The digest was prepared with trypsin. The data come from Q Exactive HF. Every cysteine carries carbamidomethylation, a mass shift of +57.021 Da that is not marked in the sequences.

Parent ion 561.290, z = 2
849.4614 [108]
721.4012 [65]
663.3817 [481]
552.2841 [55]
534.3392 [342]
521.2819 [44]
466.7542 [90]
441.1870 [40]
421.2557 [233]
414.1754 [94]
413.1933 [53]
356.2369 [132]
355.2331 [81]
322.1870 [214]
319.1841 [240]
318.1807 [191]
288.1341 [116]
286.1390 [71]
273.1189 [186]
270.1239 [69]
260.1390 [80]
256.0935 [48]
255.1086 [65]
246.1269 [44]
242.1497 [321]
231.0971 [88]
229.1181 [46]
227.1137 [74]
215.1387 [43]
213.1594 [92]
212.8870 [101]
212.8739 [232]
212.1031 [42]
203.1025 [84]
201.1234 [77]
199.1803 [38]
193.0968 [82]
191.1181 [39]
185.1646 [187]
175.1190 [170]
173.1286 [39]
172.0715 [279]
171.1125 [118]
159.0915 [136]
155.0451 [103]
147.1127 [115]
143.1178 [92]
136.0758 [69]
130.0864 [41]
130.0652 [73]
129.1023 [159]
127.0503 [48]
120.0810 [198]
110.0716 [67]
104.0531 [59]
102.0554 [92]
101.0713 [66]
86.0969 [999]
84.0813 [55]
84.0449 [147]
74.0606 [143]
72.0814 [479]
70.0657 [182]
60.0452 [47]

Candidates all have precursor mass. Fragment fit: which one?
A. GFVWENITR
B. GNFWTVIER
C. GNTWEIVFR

C, which is GNTWEIVFR. b and y ion matches: 1 for A, 2 for B and 8 for C.

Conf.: 99%
Interpreted peaks:
72.0814  immonium V
74.0606  immonium T
84.0449  immonium E-18
86.0969  immonium L/I
102.0554  immonium E
120.0810  immonium F
155.0451  b2-17
159.0915  immonium W
172.0715  b2
175.1190  y1
185.1646  IV-28 internal
213.1594  IV internal
255.1086  b3-18
256.0935  b3-17
260.1390  TW-28 internal
270.1239  TW-18 internal
273.1189  b3
288.1341  TW internal
322.1870  y2
421.2557  y3
441.1870  b4-18
466.7542  y7-18^2
534.3392  y4
552.2841  p-18^2
663.3817  y5
849.4614  y6